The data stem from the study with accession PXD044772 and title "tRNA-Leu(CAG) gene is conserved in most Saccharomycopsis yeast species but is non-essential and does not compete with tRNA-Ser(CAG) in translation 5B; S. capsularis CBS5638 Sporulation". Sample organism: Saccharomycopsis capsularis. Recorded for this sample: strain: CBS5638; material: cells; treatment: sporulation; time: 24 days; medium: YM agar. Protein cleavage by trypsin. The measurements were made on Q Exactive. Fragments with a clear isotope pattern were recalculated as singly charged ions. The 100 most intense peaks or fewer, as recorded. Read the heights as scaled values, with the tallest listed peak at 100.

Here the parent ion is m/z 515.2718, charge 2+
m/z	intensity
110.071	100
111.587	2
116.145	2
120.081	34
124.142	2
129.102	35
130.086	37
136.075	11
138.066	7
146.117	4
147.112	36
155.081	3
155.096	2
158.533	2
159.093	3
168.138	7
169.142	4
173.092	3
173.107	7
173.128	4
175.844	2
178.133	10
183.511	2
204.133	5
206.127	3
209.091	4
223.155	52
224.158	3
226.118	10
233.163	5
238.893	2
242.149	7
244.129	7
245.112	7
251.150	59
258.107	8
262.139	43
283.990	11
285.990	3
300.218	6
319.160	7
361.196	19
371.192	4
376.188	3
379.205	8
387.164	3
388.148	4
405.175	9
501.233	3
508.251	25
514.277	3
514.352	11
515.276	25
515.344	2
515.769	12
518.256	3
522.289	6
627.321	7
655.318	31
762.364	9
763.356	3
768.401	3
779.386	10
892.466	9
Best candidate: HLQEFIDK
Chance of being right: 99%
Modified residues: none
Elemental formula: C47H72N12O14
Explained intensity: 75%
Bond coverage: 7 of 7
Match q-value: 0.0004
Observed mass: 1028.529 Da
Order taken from the database: none
Fragment ions: [(147.112, "y1 +K"), (262.139, "y2 +D"), (522.289, "y4 +FI"), (779.386, "y6 +QE"), (892.466, "y7 +L"), (251.150, "b2 +HL"), (379.205, "b3 +Q"), (508.251, "b4 +E"), (655.318, "b5 +F"), (768.401, "b6 +I"), (129.102, "y1-H2O"), (130.086, "y1-NH3"), (244.129, "y2-H2O"), (245.112, "y2-NH3"), (762.364, "y6-NH3"), (361.196, "b3-H2O"), (319.160, "b5-H2O++"), (376.188, "b6-NH3++"), (223.155, "a2"), (627.321, "a5"), (242.149, "int LQ"), (258.107, "int QE"), (371.192, "int LQE"), (387.164, "int QEF-H2O"), (405.175, "int QEF"), (518.256, "int LQEF"), (110.071, "imm(H)"), (120.081, "imm(F)"), (224.158, "a2 isotope")]